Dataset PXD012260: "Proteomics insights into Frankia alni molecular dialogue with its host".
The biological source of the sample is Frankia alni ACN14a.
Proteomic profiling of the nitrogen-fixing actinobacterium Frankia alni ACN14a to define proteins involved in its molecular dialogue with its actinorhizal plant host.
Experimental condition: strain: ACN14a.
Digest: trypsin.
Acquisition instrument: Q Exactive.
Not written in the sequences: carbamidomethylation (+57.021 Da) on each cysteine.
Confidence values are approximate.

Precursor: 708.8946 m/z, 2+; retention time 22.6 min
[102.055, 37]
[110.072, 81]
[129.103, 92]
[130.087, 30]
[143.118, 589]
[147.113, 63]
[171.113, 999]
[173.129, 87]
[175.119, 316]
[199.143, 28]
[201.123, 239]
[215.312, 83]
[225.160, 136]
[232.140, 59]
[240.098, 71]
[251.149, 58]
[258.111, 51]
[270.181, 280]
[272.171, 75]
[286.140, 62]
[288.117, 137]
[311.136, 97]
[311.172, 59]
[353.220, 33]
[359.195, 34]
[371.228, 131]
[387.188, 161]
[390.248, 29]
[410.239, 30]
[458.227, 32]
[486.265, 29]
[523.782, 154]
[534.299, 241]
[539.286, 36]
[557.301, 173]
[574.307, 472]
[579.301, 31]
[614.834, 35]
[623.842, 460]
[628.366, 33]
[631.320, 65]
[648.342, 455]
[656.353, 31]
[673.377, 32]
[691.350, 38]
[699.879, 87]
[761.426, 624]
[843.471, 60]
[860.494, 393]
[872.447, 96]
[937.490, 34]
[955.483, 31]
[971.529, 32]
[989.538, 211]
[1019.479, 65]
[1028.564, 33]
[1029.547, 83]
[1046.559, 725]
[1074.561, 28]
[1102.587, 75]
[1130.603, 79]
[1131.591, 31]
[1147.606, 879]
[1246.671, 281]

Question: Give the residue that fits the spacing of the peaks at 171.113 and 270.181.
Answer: Subtraction gives 99.068, which matches the residue mass of valine (V) (99.068).

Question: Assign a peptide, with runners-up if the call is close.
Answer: AVVTGEVLNGSSKR
Est. probability: 99%
Lower-ranked matches: none

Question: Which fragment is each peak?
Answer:
m/z 102.055: imm E
m/z 143.118: a2
m/z 171.113: b2
m/z 173.129: int VT-CO
m/z 175.119: y1
m/z 199.143: int VV
m/z 201.123: int VT
m/z 270.181: b3
m/z 286.140: int GEV
m/z 288.117: int TGE
m/z 353.220: b4-H2O
m/z 371.228: b4
m/z 387.188: int VTGE
m/z 390.248: y3
m/z 410.239: b5-H2O
m/z 486.265: y9-H2O^2
m/z 523.782: y10^2
m/z 534.299: y5
m/z 539.286: b6-H2O
m/z 574.307: y11^2
m/z 614.834: y12-H2O^2
m/z 623.842: y12^2
m/z 631.320: y6-NH3
m/z 648.342: y6
m/z 673.377: y13^2
m/z 761.426: y7
m/z 843.471: y8-NH3
m/z 860.494: y8
m/z 971.529: y9-H2O
m/z 989.538: y9
m/z 1046.559: y10
m/z 1147.606: y11
m/z 1246.671: y12

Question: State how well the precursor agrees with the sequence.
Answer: Theoretical m/z 708.8939; mass error +1.0 ppm.

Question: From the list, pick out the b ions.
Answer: b2, b3 and b4.

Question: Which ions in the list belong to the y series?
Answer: y1, y3, y5, y6, y7, y8, y9, y10, y11, y12 and y13.